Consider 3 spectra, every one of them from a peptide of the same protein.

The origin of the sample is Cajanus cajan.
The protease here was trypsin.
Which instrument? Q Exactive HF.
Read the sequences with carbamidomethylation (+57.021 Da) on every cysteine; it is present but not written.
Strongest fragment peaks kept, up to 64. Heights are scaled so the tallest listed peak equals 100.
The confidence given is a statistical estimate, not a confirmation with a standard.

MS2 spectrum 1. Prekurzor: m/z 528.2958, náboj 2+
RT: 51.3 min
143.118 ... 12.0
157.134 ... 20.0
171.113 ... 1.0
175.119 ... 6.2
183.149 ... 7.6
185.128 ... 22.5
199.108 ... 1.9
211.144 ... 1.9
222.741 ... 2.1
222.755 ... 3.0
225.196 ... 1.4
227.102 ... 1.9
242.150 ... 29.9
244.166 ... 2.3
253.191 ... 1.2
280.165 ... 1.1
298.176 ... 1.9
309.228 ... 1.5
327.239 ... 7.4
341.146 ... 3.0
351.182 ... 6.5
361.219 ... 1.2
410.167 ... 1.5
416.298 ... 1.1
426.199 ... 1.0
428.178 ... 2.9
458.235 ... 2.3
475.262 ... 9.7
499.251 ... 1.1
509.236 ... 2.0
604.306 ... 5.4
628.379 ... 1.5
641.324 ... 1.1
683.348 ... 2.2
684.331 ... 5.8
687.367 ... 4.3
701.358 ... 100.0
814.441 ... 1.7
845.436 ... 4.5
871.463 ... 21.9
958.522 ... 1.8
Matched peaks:
ion	m/z
y1	175.119
y3	361.219
y4	475.262
y5	604.306
y6	701.358
y6++	351.182
y7	814.441
y8	871.463
b2	185.128
b3	242.150
y4-NH3	458.235
y6-H2O	683.348
y6-NH3	684.331
a2	157.134
internal LG-CO	143.118
internal LG	171.113
internal IP-CO	183.149
internal PE-CO	199.108
internal IP	211.144
internal PE	227.102
internal PEN	341.146
internal PENS	428.178
Candidate: ALGIPENSVR
ID confidence: 99%

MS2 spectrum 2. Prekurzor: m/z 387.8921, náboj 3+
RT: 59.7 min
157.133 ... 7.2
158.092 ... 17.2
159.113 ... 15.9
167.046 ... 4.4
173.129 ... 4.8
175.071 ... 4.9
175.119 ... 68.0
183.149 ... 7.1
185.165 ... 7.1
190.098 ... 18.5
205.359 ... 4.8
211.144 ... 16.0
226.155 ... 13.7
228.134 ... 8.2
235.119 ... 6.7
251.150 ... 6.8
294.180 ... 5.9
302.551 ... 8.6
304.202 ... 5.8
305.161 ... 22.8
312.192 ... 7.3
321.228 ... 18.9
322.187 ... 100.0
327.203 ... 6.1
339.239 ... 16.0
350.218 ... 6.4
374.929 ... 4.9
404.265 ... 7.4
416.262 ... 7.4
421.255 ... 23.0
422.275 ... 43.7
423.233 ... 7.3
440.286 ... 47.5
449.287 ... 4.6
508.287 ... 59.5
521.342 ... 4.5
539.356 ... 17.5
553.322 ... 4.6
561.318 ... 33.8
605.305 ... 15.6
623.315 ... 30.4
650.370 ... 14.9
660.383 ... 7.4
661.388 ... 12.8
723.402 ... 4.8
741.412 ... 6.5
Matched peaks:
ion	m/z
y1	175.119
y2	322.187
y3	421.255
y4	508.287
y5	623.315
b2	226.155
b3	339.239
b4	440.286
b5	539.356
b7	741.412
y1-NH3	158.092
y2-NH3	305.161
y5-H2O	605.305
b3-H2O	321.228
b4-H2O	422.275
b5-H2O	521.342
b7-H2O	723.402
internal PL-CO	183.149
internal PL	211.144
internal PLT-H2O	294.180
internal PLT	312.192
Candidate: KPLTVDSVFR
ID confidence: 99%

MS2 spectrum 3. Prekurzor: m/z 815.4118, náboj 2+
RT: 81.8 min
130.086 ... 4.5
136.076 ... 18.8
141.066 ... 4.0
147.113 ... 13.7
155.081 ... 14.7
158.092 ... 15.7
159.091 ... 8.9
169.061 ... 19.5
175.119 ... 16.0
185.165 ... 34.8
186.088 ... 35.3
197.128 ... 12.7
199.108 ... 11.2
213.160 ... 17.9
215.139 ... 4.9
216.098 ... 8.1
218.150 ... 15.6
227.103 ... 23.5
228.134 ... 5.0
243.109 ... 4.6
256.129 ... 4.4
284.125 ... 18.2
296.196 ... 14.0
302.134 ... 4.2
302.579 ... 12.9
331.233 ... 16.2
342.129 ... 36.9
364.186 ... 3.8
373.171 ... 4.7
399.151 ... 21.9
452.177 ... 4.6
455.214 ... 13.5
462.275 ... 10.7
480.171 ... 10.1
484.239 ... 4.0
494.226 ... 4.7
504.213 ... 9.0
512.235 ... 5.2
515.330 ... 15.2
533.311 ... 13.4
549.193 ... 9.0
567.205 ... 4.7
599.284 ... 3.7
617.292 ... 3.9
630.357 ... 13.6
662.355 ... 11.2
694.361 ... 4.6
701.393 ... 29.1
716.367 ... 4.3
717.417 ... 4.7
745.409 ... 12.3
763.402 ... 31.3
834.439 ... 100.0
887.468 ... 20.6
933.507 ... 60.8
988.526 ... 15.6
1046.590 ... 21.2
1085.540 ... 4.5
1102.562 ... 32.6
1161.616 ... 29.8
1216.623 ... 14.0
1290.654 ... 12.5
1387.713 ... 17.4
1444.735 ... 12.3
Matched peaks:
ion	m/z
y1	147.113
y2	218.150
y3	331.233
y4	462.275
y5	533.311
y6	662.355
y7	763.402
y8	834.439
y9	933.507
y10	1046.590
y11	1161.616
y12	1290.654
y13	1387.713
y13++	694.361
y14	1444.735
b2	186.088
b3	243.109
y1-NH3	130.086
b2-NH3	169.061
b5-NH3	452.177
b6-NH3	567.205
a2	158.092
internal GP	155.081
internal LV-CO	185.165
internal PE-CO	199.108
internal LV	213.160
internal PE	227.103
internal GPE	284.125
internal ATE	302.134
internal PED	342.129
internal ATEA	373.171
internal GPED	399.151
internal PEDL	455.214
Candidate: NAGPEDLVATEAMLAK
ID confidence: 99%

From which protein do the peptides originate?
CBM20 domain-containing protein (KK1_008264, A0A151U892).

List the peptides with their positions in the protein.
NAGPEDLVATEAMLAK (312-327), ALGIPENSVR (573-582), KPLTVDSVFR (938-947).

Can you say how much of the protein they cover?
That is 36 of 990 residues, so 4%.